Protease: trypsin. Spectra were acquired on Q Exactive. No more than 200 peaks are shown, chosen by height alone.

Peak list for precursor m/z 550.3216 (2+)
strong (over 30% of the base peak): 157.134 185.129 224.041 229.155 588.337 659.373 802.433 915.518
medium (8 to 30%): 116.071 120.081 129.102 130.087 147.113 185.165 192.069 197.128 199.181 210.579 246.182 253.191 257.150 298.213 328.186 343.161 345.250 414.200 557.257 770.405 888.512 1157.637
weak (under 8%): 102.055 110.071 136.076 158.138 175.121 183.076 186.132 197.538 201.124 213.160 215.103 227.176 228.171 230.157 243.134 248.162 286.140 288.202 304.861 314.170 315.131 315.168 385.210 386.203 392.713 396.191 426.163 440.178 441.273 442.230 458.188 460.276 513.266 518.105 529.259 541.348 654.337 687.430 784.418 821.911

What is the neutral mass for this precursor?
1098.629 Da. Working: subtract the proton mass 1.00728 from the m/z, then multiply by 2.

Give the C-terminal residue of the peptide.
K = lysine.

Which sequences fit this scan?
ALIE[Methyl]AGADVVK, very likely, 90%

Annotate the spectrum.
129.102  y(1)-18
130.087  y(1)-17
147.113  y(1)
157.134  a(2)
158.138  a(2)+i
185.129  b(2)
186.132  b(2)+i
199.181  internal LI-28
215.103  internal E[Methyl]A
227.176  internal LI
228.171  y(2)-18
229.155  y(2)-17
230.157  y(2)-17+i
246.182  y(2)
257.150  internal IE[Methyl]
286.140  internal ADV
298.213  b(3)
314.170  internal DVV
315.131  internal AGAD
328.186  internal IE[Methyl]A
343.161  internal E[Methyl]AGA
345.250  y(3)
385.210  internal IE[Methyl]AG
392.713  y(8)-18^2
441.273  b(4)
460.276  y(4)
588.337  y(6)
659.373  y(7)
784.418  y(8)-18
802.433  y(8)
915.518  y(9)

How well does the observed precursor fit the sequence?
Calc. m/z 550.3215, error +0.2 ppm.

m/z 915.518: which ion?
Assignment for m/z 915.518: y(9), i.e. the last 9 residues (IEAGADVVK), charge 1+.

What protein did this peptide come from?
Inosine-5'-monophosphate dehydrogenase (guaB, P21879), residues 289 to 299.